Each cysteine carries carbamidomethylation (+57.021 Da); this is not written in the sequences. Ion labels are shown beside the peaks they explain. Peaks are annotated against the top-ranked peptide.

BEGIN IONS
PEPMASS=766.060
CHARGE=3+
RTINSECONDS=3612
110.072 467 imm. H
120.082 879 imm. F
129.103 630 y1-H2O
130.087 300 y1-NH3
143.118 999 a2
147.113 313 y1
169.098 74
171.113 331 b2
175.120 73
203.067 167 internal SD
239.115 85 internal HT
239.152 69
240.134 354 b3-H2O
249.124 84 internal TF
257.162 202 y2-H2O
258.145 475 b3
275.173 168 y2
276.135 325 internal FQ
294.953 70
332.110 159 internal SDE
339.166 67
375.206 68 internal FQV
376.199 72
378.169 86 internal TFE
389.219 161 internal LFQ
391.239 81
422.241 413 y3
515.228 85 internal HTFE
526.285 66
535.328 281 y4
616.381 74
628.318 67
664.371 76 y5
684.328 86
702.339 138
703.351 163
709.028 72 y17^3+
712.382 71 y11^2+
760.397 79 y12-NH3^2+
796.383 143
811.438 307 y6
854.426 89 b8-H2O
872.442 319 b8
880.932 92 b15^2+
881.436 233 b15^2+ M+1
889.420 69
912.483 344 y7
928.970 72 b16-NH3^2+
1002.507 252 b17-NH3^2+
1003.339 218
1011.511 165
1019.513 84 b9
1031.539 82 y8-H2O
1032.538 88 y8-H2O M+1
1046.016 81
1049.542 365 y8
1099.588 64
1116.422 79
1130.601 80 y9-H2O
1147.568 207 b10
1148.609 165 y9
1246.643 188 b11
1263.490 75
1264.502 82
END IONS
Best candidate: GLSDEEKLFQVHTFEIFQK with an M+1 precursor (90%)
Modified residues: none
Molecular formula: C106H159N25O32
Theoretical neutral mass: 2294.1583 Da
Bond coverage: 13 of 18

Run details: The material is from Homo sapiens. Fragmented using HCD.